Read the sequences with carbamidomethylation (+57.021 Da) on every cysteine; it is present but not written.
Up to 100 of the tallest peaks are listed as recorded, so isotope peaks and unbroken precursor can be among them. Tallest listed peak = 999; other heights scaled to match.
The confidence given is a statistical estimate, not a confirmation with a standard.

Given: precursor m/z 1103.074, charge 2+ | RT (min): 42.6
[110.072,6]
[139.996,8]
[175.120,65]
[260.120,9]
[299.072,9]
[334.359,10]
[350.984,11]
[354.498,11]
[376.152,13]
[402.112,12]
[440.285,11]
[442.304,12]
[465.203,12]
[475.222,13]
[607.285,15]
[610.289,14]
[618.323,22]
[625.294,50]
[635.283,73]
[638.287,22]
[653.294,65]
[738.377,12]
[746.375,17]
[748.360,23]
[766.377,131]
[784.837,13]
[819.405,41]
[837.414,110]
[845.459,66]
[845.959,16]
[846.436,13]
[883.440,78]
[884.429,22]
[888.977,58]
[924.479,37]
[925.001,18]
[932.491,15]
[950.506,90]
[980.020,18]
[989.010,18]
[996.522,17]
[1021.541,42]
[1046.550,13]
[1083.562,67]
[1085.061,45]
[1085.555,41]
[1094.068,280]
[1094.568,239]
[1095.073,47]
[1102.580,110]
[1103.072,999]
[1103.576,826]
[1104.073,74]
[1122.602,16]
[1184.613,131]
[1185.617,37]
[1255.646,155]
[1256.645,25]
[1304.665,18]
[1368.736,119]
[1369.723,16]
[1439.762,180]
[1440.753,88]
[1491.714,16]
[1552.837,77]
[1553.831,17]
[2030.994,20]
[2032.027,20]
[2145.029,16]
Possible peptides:
#1 EVEASHLALATSIHQSQLDR: 99%
Modified residues: none
Elemental formula: C93H153N29O33
Theoretical neutral mass: 2204.1186 Da
Intensity explained: 90%
Protein: TNF receptor-associated factor 1 (TRAF1, Q13077)
Residues: 207-226
Precursor neutral mass: 2204.133 Da
Order not shown by the fragments: E1-V2, S16-D19
Peak annotations:
175.120: y1 +R
618.323: y5
746.375: y6 +Q
883.440: y7 +H
996.522: y8 +I
1083.562: y9 +S
1184.613: y10 +T
1255.646: y11 +A
1368.736: y12 +L
1439.762: y13 +A
1552.837: y14 +L
845.459: y15(2+) +H
888.977: y16(2+) +S
924.479: y17(2+) +A
989.010: y18(2+) +E
653.294: b6
766.377: b7 +L
837.414: b8 +A
950.506: b9 +L
1021.541: b10 +A
1122.602: b11 +T
2030.994: b19
980.020: y18-H2O(2+)
635.283: b6-H2O
748.360: b7-H2O
819.405: b8-H2O
932.491: b9-H2O
1304.665: b13-H2O
625.294: a6
738.377: a7
1094.068: p-H2O(2+)
1103.072: p(2+)
110.072: imm H
845.959: y15(2+) isotope
1094.568: p-H2O(2+) isotope
1095.073: p-H2O(2+) 2nd isotope
1103.576: p(2+) isotope
1104.073: p(2+) 2nd isotope
1185.617: y10 isotope
1256.645: y11 isotope
1440.753: y13 isotope
1553.831: y14 isotope

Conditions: Sample: Homo sapiens. enzyme=trypsin. Fragmentation | HCD.